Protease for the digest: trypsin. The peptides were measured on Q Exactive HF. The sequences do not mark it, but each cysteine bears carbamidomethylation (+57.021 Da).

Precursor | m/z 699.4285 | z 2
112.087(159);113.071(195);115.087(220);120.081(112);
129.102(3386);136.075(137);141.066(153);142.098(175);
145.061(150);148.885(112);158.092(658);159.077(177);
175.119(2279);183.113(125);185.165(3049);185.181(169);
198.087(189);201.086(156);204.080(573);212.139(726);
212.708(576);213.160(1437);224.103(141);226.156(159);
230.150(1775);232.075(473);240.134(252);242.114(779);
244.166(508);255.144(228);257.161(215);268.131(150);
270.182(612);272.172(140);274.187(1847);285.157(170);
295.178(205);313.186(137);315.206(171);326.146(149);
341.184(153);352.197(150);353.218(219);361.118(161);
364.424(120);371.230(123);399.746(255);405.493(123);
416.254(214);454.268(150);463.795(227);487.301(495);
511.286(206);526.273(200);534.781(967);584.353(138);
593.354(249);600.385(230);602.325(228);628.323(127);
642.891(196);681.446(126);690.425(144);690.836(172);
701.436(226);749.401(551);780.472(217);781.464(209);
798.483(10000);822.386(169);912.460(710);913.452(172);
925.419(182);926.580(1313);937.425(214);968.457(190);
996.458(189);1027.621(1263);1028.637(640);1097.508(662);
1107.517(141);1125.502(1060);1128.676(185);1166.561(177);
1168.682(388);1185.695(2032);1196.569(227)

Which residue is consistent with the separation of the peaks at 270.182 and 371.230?
The spacing comes out at 101.048. That corresponds to threonine (T), residue mass 101.048.

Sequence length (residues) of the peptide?
Its length is 13 residues.

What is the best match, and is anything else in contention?
LVGTTKPTIAQIR
Confidence in the match: 99%
Other candidates: none

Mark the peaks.
175.12 [y1], 416.25 [y3], 487.30 [y4], 600.39 [y5], 701.44 [y6], 926.58 [y8], 463.80 [y8^2+], 1027.62 [y9], 1128.68 [y10], 1185.70 [y11], 593.35 [y11^2+], 642.89 [y12^2+], 213.16 [b2], 270.18 [b3], 371.23 [b4], 798.48 [b8], 399.75 [b8^2+], 158.09 [y1-NH3], 781.46 [y7-NH3], 1168.68 [y11-NH3], 584.35 [y11-H2O^2+], 353.22 [b4-H2O], 454.27 [b5-H2O], 780.47 [b8-H2O], 185.17 [a2], 690.43 [prec-H2O^2+], 141.07 [int GT-H2O], 159.08 [int GT], 212.14 [int TK-H2O], 226.16 [int KP], 230.15 [int TK], 313.19 [int IAQ], 511.29 [int PTIAQ], 112.09 [imm(R-NH3)]
Likely co-fragmented peptide: GSADRYFQAEVR (2+, m/z 699.84): 145.06 [b2], 274.19 [y2], 602.33 [y5], 749.40 [y6], 912.46 [y7], 925.42 [b8], 996.46 [b9], 1125.50 [b10]